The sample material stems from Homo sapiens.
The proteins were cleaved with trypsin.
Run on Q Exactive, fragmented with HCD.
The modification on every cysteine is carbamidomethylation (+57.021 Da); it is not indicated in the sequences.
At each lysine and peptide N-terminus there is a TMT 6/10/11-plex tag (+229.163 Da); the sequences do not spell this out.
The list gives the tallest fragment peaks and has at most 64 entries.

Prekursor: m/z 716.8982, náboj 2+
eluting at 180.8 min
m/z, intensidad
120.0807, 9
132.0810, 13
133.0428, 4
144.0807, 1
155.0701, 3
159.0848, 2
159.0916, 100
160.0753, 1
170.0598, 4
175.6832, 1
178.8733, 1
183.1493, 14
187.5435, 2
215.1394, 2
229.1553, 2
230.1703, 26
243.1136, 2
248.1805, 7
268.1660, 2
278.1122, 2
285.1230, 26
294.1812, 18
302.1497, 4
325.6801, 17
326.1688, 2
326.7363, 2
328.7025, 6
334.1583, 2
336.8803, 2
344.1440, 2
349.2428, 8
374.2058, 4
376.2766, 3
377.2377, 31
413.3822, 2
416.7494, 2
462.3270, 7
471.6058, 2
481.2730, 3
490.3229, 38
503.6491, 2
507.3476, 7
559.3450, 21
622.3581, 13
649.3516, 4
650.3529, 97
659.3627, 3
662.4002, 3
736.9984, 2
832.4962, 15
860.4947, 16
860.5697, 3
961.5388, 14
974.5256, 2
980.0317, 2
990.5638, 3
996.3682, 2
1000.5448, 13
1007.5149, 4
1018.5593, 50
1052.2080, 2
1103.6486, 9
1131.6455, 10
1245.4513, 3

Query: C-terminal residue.
P, proline.

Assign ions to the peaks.
y2 at 302.1497, b1 at 377.2377, b2 at 490.3229, b3 at 650.3529, b5 at 860.4947, b6 at 961.5388, b7 at 1018.5593, b8 at 1131.6455, b7-18 at 1000.5448, a1 at 349.2428, a2 at 462.3270, a3 at 622.3581, a5 at 832.4962, a7 at 990.5638, a8 at 1103.6486, int(LT) at 215.1394, F immonium at 120.0807, C(cam) immonium at 133.0428, W immonium at 159.0916, whole tag at 230.1703

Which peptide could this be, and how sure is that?
FICPLTGLWP (secure)

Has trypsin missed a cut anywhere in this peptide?
None present.

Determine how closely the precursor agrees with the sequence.
Theoretical m/z 716.8966; mass error +2.2 ppm.

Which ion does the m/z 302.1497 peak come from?
Ion: y2. m/z: 302.1497. Corresponds to the last 2 residues (WP), charge 1+.

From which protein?
Beta-2-glycoprotein 1 (APOH, P02749), residues 64 to 73.